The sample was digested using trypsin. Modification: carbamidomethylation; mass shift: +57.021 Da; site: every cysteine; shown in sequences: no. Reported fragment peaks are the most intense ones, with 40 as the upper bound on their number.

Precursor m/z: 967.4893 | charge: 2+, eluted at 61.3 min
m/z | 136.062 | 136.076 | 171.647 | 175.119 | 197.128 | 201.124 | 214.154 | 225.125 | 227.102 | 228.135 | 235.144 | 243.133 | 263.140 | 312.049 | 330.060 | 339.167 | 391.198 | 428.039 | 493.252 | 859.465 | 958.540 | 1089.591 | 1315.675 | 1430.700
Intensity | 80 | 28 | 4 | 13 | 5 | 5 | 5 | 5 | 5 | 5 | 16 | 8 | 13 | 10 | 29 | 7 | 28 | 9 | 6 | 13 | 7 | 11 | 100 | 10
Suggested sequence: YVQIDPEMVSVQLEQR
Match confidence: 0.99
Theoretical neutral mass: 1932.9615 Da; Mass error: +1.3 ppm; Share of listed intensity explained: 60%; Cleavages seen: 7 of 15; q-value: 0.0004; Stretches of unproven order: Y1-V2, P6-M8, S10-Q15
Peak identities:
imm(Y): 136.076
y1: 175.119
internal LE-H2O: 225.125
internal PE: 227.102
internal VQ: 228.135
a2: 235.144
internal LE: 243.133
b2: 263.140
b3: 391.198
y7: 859.465
y8: 958.540
y11: 1315.675
y12: 1430.700